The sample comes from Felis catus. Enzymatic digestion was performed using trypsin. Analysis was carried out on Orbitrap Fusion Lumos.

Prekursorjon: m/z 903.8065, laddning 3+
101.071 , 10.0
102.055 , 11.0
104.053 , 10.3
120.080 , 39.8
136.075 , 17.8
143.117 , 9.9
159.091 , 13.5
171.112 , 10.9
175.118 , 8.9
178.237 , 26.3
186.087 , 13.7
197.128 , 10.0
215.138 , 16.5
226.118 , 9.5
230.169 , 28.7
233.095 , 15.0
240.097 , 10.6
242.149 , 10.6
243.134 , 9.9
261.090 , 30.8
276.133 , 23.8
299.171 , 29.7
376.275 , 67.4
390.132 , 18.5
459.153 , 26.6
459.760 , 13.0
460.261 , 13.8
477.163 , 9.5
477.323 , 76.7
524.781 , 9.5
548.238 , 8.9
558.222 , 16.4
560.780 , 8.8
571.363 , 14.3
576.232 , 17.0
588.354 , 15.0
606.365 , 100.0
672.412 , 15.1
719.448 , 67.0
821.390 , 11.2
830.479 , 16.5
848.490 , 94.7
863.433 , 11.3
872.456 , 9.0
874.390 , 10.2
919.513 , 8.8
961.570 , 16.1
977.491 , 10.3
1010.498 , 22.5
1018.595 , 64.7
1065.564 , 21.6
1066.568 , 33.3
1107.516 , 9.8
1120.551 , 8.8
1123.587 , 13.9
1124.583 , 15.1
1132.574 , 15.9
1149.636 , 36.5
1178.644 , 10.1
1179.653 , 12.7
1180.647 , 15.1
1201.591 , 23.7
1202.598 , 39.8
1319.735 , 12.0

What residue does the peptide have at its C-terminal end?
K (lysine).

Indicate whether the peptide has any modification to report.
Yes. To report: a TMT 6/10/11-plex tag on K22.

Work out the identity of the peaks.
m/z 101.071: imm(Q)
m/z 102.055: imm(E)
m/z 104.053: imm(M)
m/z 120.080: imm(F)
m/z 143.117: internal GL-CO
m/z 171.112: internal GL
m/z 186.087: internal QG
m/z 215.138: internal IE-CO
m/z 230.169: tag ion
m/z 233.095: a2
m/z 242.149: internal IQ
m/z 243.134: internal IE
m/z 261.090: b2
m/z 276.133: internal FQ
m/z 299.171: internal IQG
m/z 376.275: y1
m/z 390.132: b3
m/z 459.153: b4-H2O
m/z 477.163: b4
m/z 477.323: y2
m/z 548.238: a5
m/z 558.222: b5-H2O
m/z 576.232: b5
m/z 588.354: y3-H2O
m/z 606.365: y3
m/z 719.448: y4
m/z 830.479: y5-H2O
m/z 848.490: y5
m/z 874.390: b8
m/z 961.570: y6
m/z 1018.595: y7
m/z 1149.636: y8
m/z 1319.735: y10

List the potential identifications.
- MEESVIQGLFQQGLMGIEIETK(tmt) (prob. 99%)